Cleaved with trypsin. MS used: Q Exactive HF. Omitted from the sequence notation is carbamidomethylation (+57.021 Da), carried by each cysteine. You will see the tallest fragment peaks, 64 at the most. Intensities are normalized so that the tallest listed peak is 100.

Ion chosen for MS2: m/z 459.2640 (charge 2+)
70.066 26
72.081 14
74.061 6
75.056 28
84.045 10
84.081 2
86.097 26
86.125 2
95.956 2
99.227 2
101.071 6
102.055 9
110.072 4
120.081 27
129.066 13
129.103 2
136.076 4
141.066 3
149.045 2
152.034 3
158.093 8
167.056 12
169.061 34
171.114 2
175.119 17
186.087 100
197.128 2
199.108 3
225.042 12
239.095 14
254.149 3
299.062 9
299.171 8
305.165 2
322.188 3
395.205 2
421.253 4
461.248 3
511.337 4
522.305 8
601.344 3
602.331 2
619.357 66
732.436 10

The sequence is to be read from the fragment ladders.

The precursor's neutral mass is 916.513 Da, given m/z 459.2640 and charge 2+.

Here is the y series, read from the C-terminus and starting from water plus a proton (19.018):
y1 175.119: +156.101 = R
y2 322.188: +147.069 = F
y3 421.253: +99.065 = V
y4 522.305: +101.052 = T
y5 619.357: +97.052 = P
y6 732.436: +113.079 = L/I
Remainder from the last y ion to MH+: 185.08 = a gap, perhaps A + N, or G + Q

Take a proton (1.007) as the start and read the b series from the N-terminus:
b2 186.087: +185.080 = a gap, perhaps A + N, or G + Q
b3 299.171: +113.084 = L/I

These steps get as far as (185.080 Da)LPTVFR, leaving the gaps open. Each L may be isoleucine.

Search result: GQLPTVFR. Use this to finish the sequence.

Gap 185.080 -> GQ (185.080)
Its calculated mass is 916.513 Da, and the precursor gives 916.513.

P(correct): 99%
Annotation: y1 (175.119), y2 (322.188), y3 (421.253), y4 (522.305), y5 (619.357), y6 (732.436), b2 (186.087), b3 (299.171), y2-NH3 (305.165), y5-H2O (601.344), y5-NH3 (602.331), b2-NH3 (169.061), a2 (158.093), PT-CO internal (171.114), PT internal (199.108), immonium P (70.066), immonium V (72.081), immonium T (74.061), immonium Q-NH3 (84.045), immonium L/I (86.097), immonium Q (101.071), immonium F (120.081)